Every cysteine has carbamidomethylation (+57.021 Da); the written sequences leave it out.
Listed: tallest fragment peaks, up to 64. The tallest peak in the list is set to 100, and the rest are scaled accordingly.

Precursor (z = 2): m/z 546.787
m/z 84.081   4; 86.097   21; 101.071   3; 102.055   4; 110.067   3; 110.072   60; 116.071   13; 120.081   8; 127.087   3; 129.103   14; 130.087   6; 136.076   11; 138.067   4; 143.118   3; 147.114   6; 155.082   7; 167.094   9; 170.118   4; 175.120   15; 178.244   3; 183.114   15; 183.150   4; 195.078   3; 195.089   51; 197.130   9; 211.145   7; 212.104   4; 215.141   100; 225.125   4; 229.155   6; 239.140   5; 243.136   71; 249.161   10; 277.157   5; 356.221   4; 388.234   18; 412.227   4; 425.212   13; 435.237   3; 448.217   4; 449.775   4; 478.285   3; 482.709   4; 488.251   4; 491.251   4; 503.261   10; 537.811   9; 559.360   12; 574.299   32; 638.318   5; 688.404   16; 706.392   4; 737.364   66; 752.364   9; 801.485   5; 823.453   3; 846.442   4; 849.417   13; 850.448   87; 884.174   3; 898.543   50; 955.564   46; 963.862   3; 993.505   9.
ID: VE(+14.02)LYADNVR (probable)
Modifications: methylation on E2 | Matched intensity: 50% | Bonds covered: 7 of 8 | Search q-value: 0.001 | Neutral mass: 1091.559 Da
Interpreted peaks:
86.097: imm L/I
136.076: imm Y
175.120: y1
215.141: a2
225.125: b2-H2O
243.136: b2
249.161: internal LY-CO
277.157: internal LY
356.221: b3
388.234: y3
488.251: y8-H2O(2+)
491.251: internal E(+14.02)LYA
503.261: y4
574.299: y5
737.364: y6
850.448: y7
993.505: y8

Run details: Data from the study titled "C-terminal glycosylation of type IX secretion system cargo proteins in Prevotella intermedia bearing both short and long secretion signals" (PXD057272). The sample was taken from Prevotella intermedia ATCC 25611 = DSM 20706. Recorded for this sample: strain: ATCC 25611; medium: brain-heart infusion and tryptic soy broth with hemin, vitamin K and cysteine; time: 24 h growth. The protease used was trypsin. Data were collected on Orbitrap Fusion Lumos.